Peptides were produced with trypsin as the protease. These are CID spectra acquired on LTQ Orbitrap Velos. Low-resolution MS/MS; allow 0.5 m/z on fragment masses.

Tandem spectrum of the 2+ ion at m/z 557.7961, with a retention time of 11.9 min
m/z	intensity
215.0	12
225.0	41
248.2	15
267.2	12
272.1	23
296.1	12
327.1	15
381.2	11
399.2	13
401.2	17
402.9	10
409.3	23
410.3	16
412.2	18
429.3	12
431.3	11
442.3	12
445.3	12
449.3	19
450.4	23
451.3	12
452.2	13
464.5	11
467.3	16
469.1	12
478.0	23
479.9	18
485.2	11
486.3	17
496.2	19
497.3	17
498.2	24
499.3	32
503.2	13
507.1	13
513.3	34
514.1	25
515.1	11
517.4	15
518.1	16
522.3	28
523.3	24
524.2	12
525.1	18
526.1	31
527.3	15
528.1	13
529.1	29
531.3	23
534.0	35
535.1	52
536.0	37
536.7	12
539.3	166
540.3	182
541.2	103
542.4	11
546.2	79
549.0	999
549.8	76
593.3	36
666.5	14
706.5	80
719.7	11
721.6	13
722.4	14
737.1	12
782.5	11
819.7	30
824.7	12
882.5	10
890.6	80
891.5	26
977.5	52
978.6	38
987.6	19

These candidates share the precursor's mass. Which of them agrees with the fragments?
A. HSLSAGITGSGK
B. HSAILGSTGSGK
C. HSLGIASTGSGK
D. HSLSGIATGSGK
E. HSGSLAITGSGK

B (HSAILGSTGSGK). Looking at matched b and y ions, we get 9 for A, 16 for B, 9 for C, 8 for D and 8 for E.

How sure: very strong
Ions assigned: 225.0 -> b2, 409.3 -> b4, 522.3 -> b5, 549.0 -> precursor-H2O(2+), 593.3 -> y7, 706.5 -> y8, 819.7 -> y9, 890.6 -> y10, 891.5 -> y10 isotope, 977.5 -> y11, 978.6 -> y11 isotope